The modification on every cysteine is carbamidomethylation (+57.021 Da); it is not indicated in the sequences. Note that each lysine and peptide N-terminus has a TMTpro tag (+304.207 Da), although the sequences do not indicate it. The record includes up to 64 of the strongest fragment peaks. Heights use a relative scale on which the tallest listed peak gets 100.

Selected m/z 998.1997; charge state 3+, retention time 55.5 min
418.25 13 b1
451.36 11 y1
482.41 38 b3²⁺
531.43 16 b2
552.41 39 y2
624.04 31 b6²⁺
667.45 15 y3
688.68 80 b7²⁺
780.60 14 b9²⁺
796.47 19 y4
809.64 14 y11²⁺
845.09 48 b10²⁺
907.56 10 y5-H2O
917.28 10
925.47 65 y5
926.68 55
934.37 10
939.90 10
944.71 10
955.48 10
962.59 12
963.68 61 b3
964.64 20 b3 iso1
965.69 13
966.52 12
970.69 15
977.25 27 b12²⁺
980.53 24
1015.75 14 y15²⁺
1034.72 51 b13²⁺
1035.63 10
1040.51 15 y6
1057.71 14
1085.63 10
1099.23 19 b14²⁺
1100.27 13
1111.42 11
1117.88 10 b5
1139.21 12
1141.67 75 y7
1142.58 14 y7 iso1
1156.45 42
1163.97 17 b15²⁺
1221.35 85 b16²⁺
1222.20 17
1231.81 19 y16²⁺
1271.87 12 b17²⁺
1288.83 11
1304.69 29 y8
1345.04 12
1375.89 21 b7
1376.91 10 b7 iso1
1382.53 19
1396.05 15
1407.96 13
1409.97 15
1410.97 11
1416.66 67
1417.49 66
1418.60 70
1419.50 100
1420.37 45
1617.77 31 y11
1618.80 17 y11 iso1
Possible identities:
1. LLKPGEEPSEYTDEEDTK (very strong, 99%)
Modifications: only the fixed ones; Elemental formula: C113[13C]21H213N23[15N]6O46; Precursor mass error: +0.9 ppm; Intensity explained: 56%; Cleavages seen: 15 of 17; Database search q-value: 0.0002; Order not fixed by the main ion series: P4-G5, P8-S9

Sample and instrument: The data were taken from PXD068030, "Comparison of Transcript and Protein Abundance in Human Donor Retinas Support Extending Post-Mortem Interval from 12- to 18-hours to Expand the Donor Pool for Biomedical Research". Biological source: Homo sapiens. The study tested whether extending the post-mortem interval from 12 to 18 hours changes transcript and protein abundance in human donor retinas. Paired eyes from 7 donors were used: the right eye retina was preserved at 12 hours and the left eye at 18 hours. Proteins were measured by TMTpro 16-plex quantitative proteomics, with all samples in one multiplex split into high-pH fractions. Experimental condition: material: retina (macular punch inferior to fovea); mixed in multiplex: post-mortem interval 12 h and 18 h, 7 donors; fraction: high pH fraction 27% acetonitrile. Proteins were subjected to digestion with trypsin. Mass spectrometer Orbitrap Eclipse, fragmentation CID. Fragment tolerance: 0.5 m/z.